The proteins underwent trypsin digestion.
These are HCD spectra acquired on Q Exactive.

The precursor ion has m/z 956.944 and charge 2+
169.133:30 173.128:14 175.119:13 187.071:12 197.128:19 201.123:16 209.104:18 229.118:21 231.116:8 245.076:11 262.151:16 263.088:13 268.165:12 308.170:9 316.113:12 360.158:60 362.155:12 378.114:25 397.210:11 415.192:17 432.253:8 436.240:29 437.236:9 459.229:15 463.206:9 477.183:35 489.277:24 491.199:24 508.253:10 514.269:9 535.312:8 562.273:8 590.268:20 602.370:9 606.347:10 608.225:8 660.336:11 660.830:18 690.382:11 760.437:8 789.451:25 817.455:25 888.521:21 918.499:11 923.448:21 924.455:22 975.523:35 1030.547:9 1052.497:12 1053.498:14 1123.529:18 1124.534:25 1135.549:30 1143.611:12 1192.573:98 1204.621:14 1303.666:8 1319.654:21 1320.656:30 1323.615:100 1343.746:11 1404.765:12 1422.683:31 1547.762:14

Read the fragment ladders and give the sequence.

The precursor m/z of 956.944 at charge 2+ translates to a neutral mass of 1911.873 Da.

y ladder as read from the C-terminus, with water plus a proton (19.018) as the base:
y1 175.119: +156.101 = R
y2 262.151: +87.032 = S
y4 432.253: +170.102 = a gap, perhaps A + V, or G + L/I
y5 489.277: +57.024 = G
y 760.437: +271.160 = residues not identified by this step
y 817.455: +57.018 = G
y 918.499: +101.044 = T
y 975.523: +57.024 = G
y 1135.549: +160.026 = C(+57.02)
y 1192.573: +57.024 = G
y 1323.615: +131.042 = M
y 1422.683: +99.068 = V
Spacing between the final y ion and MH+: 490.20 = residues not identified by this step

Start at 1.007 (a proton) and follow the b series from the N-terminus:
b2 229.118: +228.111 = a gap, perhaps D + L/I, or E + V, or M + P
b3 360.158: +131.040 = M
b4 491.199: +131.041 = M
b5 590.268: +99.069 = V

What the steps support is [228.111 Da]MMVMGC(+57.02)GTG[271.160 Da]G[170.102 Da]SR; they leave the rest open.

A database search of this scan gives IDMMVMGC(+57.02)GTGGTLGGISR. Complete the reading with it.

228.111 Da is ID, whose residues add up to 228.111.
271.160 Da is GTL, whose residues add up to 271.153.
170.102 Da is GI, whose residues add up to 170.106.
The whole peptide comes to 1911.867 Da, against 1911.873 measured.

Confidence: high
Assignments: y1 (175.119) | y2 (262.151) | y4 (432.253) | y5 (489.277) | y8 (760.437) | y9 (817.455) | y10 (918.499) | y11 (975.523) | y12 (1135.549) | y13 (1192.573) | y14 (1323.615) | y15 (1422.683) | b2 (229.118) | b3 (360.158) | b4 (491.199) | b5 (590.268) | a2 (201.123) | a4 (463.206) | a5 (562.273) | internal MV (231.116) | internal MM (263.088) | internal MMV (362.155) | internal DMM (378.114) | internal DMMV (477.183)